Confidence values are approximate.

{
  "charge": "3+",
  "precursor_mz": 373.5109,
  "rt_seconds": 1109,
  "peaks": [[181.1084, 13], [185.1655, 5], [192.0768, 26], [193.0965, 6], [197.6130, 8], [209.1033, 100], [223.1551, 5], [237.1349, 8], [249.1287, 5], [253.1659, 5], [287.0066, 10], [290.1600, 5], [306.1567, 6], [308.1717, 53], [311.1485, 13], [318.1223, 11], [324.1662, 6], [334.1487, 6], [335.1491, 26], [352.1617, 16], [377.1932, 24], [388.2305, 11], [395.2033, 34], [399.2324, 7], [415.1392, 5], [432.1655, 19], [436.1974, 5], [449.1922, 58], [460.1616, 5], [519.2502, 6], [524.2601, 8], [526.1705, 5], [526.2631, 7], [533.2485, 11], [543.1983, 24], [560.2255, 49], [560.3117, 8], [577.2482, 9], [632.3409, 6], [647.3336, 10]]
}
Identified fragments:
335.15 → y2+ +C(+57.02)R
449.19 → y3+ +N
577.25 → y4+ +Q
209.10 → b2+ +AH
308.17 → b3+ +V
395.20 → b4+ +S
318.12 → y2-NH3+
432.17 → y3-NH3+
560.23 → y4-NH3+
290.16 → b3-H2O+
377.19 → b4-H2O+
524.26 → b5-H2O+
181.11 → a2+
237.13 → internal HV
306.16 → internal HVS-H2O
324.17 → internal HVS
What it could be:
  AHVSFQNC(+57.02)R 99%
Chemical formula: C46H71N17O14S
Calculated mass: 1117.5087 Da
Backbone bonds with an ion: 6 of 8
Protein's organism: Leishmania mexicana
Residues the ladder does not order: A1-H2, C8-R9

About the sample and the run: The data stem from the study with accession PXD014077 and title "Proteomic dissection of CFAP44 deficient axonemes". This sample is of Leishmania mexicana MHOM/GT/2001/U1103 origin. Conditions of this sample: strain: MHOM/GT/2001/U1103 Cas9 T7; material: flagellar skeletons (axonemes) of promastigotes; genotype: parental (Cas9 T7); extract: detergent- and salt-insoluble flagellar skeleton fraction. Peptides were produced with trypsin as the protease. MS instrument: Q Exactive | fragmentation: HCD.